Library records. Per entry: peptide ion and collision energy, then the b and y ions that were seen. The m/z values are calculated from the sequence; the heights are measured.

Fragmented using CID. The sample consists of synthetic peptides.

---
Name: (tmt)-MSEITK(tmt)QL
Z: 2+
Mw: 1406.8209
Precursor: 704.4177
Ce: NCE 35
peaks:
  359.737: 10  # y4++
  361.211: 260  # b1
  448.243: 130  # b2
  524.316: 20  # y7++
  574.841: 980  # b6++
  577.285: 610  # b3
  617.418: 260  # y3
  638.870: 1000  # b7++
  690.369: 300  # b4
  718.466: 400  # y4
  791.417: 170  # b5
  831.550: 440  # y5
  960.593: 170  # y6
  1047.625: 650  # y7
  1148.675: 30  # b6

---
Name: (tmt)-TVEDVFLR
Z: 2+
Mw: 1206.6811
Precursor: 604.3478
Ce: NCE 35
peaks:
  175.119: 40  # y1
  288.203: 10  # y2
  331.218: 40  # b1
  430.286: 30  # b2
  435.271: 30  # y3
  534.340: 1000  # y4
  559.329: 100  # b3
  649.367: 100  # y5
  674.356: 990  # b4
  773.424: 160  # b5
  778.409: 30  # y6
  877.478: 70  # y7
  920.493: 190  # b6
  1033.577: 120  # b7

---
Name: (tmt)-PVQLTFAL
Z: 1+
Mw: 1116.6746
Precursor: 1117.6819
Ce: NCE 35
peaks:
  426.291: 110  # b2
  554.350: 300  # b3
  667.434: 340  # b4
  768.482: 440  # b5
  915.550: 620  # b6
  986.587: 1000  # b7

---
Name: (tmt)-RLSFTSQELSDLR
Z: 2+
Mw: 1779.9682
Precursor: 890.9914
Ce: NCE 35
peaks:
  288.203: 390  # y2
  386.271: 30  # b1
  430.727: 10  # y7++
  474.243: 10  # y8++
  499.355: 10  # b2
  586.387: 20  # b3
  589.822: 20  # b8++
  603.346: 90  # y5
  646.364: 20  # b9++
  689.880: 20  # b10++
  732.389: 20  # y6
  733.456: 20  # b4
  747.393: 150  # b11++
  803.936: 80  # b12++
  834.503: 20  # b5
  860.447: 170  # y7
  947.479: 20  # y8
  1048.527: 10  # y9
  1049.594: 20  # b7
  1178.637: 110  # b8
  1195.595: 10  # y10
  1282.627: 20  # y11
  1291.721: 30  # b9
  1378.753: 20  # b10
  1395.711: 90  # y12
  1493.780: 1000  # b11
  1606.864: 60  # b12

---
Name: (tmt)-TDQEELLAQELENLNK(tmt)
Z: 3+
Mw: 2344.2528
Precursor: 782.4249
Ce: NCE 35
peaks:
  376.276: 364  # y1
  490.319: 1000  # y2
  603.403: 182  # y3
  608.840: 45  # y8++
  644.359: 23  # y9++
  700.901: 114  # y10++
  703.346: 23  # b4
  717.446: 318  # y4
  832.389: 91  # b5
  846.488: 205  # y5
  945.473: 182  # b6
  959.572: 91  # y6
  1058.557: 273  # b7
  1088.615: 45  # y7
  1129.594: 250  # b8
  1257.652: 91  # b9
  1386.695: 68  # b10

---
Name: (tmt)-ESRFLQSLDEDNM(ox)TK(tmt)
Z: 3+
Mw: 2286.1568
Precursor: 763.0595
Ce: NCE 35
peaks:
  376.276: 125  # y1
  477.323: 125  # y2
  595.840: 62  # b8++
  653.354: 1000  # b9++
  713.340: 62  # y10++
  717.875: 125  # b10++
  738.402: 250  # y4
  775.388: 750  # b11++
  832.410: 125  # b12++
  853.429: 62  # y5
  905.928: 125  # b13++
  964.983: 125  # y14++
  982.471: 250  # y6

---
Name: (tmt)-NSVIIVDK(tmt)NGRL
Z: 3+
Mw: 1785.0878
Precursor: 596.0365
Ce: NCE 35
peaks:
  230.137: 69  # y4++
  344.213: 34  # b1
  408.766: 1000  # y5++
  431.245: 69  # b2
  466.280: 69  # y6++
  515.814: 69  # y7++
  530.314: 207  # b3
  572.356: 103  # y8++
  628.898: 69  # y9++
  643.398: 207  # b4
  664.421: 103  # b8++
  721.443: 138  # b9++
  749.953: 103  # b10++
  756.482: 103  # b5
  816.525: 793  # y5
  855.550: 34  # b6
  970.577: 345  # b7

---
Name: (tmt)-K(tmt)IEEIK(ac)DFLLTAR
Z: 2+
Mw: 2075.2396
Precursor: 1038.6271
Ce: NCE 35
peaks:
  347.204: 20  # y3
  460.288: 30  # y4
  559.832: 50  # y9++
  573.372: 30  # y5
  587.428: 250  # b1
  621.397: 50  # b6++
  678.911: 540  # b7++
  700.512: 90  # b2
  720.440: 1000  # y6
  752.445: 360  # b8++
  808.987: 170  # b9++
  829.555: 200  # b3
  835.467: 70  # y7
  865.529: 70  # b10++
  916.053: 10  # b11++
  951.571: 60  # b12++
  958.597: 220  # b4
  1005.573: 80  # y8
  1071.681: 120  # b5
  1118.657: 190  # y9
  1241.787: 90  # b6
  1247.699: 170  # y10
  1356.814: 920  # b7
  1376.742: 160  # y11
  1489.826: 240  # y12
  1503.882: 60  # b8
  1616.966: 70  # b9
  1730.050: 50  # b10
  1831.098: 10  # b11
  1902.135: 40  # b12

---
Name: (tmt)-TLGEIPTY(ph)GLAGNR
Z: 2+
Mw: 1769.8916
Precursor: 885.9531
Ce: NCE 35
peaks:
  331.218: 70  # b1
  346.183: 40  # y3
  417.220: 40  # y4
  444.302: 130  # b2
  501.323: 80  # b3
  514.732: 10  # y9++
  530.305: 20  # y5
  587.326: 60  # y6
  630.366: 710  # b4
  743.450: 830  # b5
  830.356: 30  # y7
  840.503: 10  # b6
  931.403: 50  # y8
  941.551: 30  # b7
  1028.456: 1000  # y9
  1141.540: 300  # y10
  1184.580: 20  # b8
  1241.602: 20  # b9
  1270.583: 10  # y11
  1327.604: 220  # y12
  1354.686: 50  # b10
  1425.723: 60  # b11
  1440.688: 90  # y13
  1482.744: 20  # b12
  1596.787: 40  # b13

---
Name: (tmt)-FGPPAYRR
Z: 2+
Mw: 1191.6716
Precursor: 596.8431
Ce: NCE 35
peaks:
  175.119: 210  # y1
  331.220: 20  # y2
  377.239: 120  # b1
  408.727: 30  # y7++
  434.260: 140  # b2
  494.283: 20  # y3
  509.787: 190  # b7++
  531.313: 60  # b3
  565.320: 150  # y4
  628.366: 10  # b4
  662.373: 20  # y5
  699.403: 50  # b5
  759.426: 80  # y6
  816.448: 140  # y7
  862.466: 90  # b6
  1018.567: 1000  # b7

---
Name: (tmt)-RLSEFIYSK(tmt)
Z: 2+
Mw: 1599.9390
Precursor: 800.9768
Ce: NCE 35
peaks:
  358.219: 20  # b4++
  370.231: 20  # y4++
  376.276: 210  # y1
  386.271: 230  # b1
  463.308: 370  # y2
  488.295: 30  # b6++
  499.355: 40  # b2
  569.827: 70  # b7++
  586.387: 100  # b3
  608.345: 30  # y8++
  613.343: 30  # b8++
  626.371: 520  # y3
  715.430: 1000  # b4
  739.455: 200  # y4
  862.498: 150  # b5
  886.524: 750  # y5
  975.582: 220  # b6
  1015.566: 120  # y6
  1102.598: 210  # y7
  1138.646: 230  # b7
  1215.682: 550  # y8
  1225.678: 190  # b8

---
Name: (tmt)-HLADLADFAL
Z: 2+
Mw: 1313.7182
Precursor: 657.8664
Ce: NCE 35
peaks:
  350.207: 10  # y3
  390.234: 30  # b5++
  425.753: 50  # b6++
  480.313: 10  # b2
  483.266: 820  # b7++
  536.271: 10  # y5
  551.350: 20  # b3
  556.801: 840  # b8++
  592.319: 1000  # b9++
  666.377: 30  # b4
  779.461: 50  # b5
  850.498: 70  # b6
  965.525: 120  # b7
  1112.594: 30  # b8